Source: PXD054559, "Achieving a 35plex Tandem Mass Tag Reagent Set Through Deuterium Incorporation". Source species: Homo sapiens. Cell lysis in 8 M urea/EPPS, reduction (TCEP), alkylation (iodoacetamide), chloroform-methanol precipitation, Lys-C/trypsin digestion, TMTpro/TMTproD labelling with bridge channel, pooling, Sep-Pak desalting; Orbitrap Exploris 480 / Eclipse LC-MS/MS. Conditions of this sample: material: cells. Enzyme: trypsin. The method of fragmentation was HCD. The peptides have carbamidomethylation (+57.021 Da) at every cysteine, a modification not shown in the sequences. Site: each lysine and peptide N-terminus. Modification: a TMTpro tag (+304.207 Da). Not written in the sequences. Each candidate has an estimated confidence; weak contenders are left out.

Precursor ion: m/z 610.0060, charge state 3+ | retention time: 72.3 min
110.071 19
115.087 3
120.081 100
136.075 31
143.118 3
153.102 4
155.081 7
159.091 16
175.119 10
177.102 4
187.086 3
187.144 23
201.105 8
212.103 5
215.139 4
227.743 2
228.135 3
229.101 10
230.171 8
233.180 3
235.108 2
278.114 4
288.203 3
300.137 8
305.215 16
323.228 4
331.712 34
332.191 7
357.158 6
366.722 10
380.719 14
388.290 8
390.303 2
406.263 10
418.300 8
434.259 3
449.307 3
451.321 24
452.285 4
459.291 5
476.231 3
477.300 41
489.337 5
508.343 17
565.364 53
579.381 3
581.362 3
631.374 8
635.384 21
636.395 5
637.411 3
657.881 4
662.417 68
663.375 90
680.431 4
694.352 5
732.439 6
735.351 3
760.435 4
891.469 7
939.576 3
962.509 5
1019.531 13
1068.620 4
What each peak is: y1 +K 451.32, y2 +G 508.34, y3 +G 565.36, y4 +P 662.42, y4^2 331.71, b1 +T 406.26, b2 +A 477.30, b3 +W 663.38, b4 +P 760.44, b5 +M 891.47, b6 +A 962.51, b7 +G 1019.53, b2-18 459.29, a2 449.31, a3 635.38, a4 732.44, internal-PG 155.08, internal-PM-28 201.11, internal-PGG 212.10, internal-PM 229.10, internal-PMA 300.14, internal-PMAG 357.16, immonium F 120.08, immonium W 159.09, cleaved tag 305.22
Best candidate: TAWPMAGFPGGK
Chance of being right: 99%
Competing matches: none
Formula: C73[13C]14H132N16[15N]4O20S; Calculated monoisotopic mass: 1826.9999 Da; Explained intensity: 71%; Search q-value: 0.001; Taxon: Homo sapiens; Neutral mass: 1826.996 Da; Stretches of unproven order: none